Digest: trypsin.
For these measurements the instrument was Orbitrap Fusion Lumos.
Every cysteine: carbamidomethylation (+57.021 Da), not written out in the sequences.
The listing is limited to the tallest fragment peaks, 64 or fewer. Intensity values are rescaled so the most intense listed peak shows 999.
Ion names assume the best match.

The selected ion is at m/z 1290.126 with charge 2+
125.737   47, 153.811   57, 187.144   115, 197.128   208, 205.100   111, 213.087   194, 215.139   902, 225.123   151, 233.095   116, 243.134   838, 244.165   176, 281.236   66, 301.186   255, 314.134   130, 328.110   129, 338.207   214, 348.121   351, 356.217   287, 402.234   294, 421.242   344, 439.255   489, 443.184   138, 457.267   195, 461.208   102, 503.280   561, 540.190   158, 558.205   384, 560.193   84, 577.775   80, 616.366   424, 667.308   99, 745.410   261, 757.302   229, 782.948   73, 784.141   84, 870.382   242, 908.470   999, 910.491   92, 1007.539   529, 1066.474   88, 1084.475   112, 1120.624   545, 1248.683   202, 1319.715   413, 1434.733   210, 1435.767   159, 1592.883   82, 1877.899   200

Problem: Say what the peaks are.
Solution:
ion	m/z
y2 +PK	244.165
y3 +G	301.186
y4 +T	402.234
y5 +T	503.280
y6 +I	616.366
y7 +E	745.410
y8 +Y	908.470
y9 +V	1007.539
y10 +L	1120.624
y11 +Q	1248.683
y12 +A	1319.715
y13 +D	1434.733
b2 +EL	243.134
b3 +L	356.217
b4 +T	457.267
b2-18	225.123
b3-18	338.207
b4-18	439.255
a2	215.139
internal TM-28	205.100
internal DP	213.087
internal TM	233.095
internal PDT	314.134
internal DPD	328.110
internal TMD	348.121
internal LTMD	461.208
internal PDTED	558.205

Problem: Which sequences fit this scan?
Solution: ELLTMDPDTEDAQLVYEITTGPK [confident, 99%]